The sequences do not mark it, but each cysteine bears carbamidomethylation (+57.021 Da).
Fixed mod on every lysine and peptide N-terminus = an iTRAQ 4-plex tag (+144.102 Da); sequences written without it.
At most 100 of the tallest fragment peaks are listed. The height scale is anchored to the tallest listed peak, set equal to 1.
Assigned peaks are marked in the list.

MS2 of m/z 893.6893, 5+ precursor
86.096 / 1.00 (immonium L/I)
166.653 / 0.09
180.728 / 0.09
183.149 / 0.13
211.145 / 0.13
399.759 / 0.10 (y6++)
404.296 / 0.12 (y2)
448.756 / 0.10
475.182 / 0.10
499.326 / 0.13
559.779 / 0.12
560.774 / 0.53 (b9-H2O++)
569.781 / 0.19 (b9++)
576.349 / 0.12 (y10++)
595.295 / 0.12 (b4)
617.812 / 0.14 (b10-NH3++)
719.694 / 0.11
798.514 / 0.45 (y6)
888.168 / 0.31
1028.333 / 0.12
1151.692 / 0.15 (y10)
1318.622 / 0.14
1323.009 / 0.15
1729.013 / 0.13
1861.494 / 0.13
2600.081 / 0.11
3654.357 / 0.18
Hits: {"NAQHVEVESIPLPDMPHAPSNILIQDIPLPGAQPPSILK": 0.60}

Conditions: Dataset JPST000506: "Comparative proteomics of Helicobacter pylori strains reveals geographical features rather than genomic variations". Digestion protease: trypsin.